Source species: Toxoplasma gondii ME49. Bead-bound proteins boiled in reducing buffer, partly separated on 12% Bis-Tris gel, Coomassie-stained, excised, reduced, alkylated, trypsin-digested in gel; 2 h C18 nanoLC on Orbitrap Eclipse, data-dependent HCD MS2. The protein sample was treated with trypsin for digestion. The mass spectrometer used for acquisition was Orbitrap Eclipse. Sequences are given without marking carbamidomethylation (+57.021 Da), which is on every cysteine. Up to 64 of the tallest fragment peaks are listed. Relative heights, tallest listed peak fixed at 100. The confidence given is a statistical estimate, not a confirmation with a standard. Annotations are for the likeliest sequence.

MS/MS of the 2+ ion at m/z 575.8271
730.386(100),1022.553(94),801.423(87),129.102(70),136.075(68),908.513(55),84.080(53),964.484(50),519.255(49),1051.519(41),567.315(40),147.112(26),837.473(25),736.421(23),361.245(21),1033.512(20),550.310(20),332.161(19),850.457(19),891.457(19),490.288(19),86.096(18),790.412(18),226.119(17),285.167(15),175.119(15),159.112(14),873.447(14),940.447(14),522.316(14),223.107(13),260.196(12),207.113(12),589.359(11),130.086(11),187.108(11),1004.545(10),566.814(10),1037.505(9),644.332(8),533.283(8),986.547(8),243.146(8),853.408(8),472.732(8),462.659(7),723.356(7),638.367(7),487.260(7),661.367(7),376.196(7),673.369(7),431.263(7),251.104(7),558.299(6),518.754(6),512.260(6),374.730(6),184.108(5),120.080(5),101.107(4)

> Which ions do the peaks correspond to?
| m/z | ion |
|---|---|
| 147.112 | y1 |
| 260.196 | y2 |
| 361.245 | y3 |
| 490.288 | y4 |
| 589.359 | y5 |
| 736.421 | y6 |
| 837.473 | y7 |
| 908.513 | y8 |
| 1022.553 | y9 |
| 243.146 | b2 |
| 661.367 | b6 |
| 790.412 | b7 |
| 891.457 | b8 |
| 1004.545 | b9 |
| 129.102 | y1-H2O |
| 130.086 | y1-NH3 |
| 226.119 | b2-NH3 |
| 873.447 | b8-H2O |
| 101.107 | a1 |
| 567.315 | parent-NH3++ |
| 84.080 | imm(K-NH3) |
| 86.096 | imm(L/I) |
| 120.080 | imm(F) |

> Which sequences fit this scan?
KNATFVETLK, probability 0.99

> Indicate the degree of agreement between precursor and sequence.
Calc. m/z 575.8270, error +0.2 ppm.

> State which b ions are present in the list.
b2, b6, b7, b8 and b9.

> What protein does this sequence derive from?
DnaJ domain-containing protein (TGME49_315690, A0A125YK84), residues 198 to 207.

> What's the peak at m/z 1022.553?
The peak at m/z 1022.553 belongs to y9, i.e. the last 9 residues (NATFVETLK), charge 1+.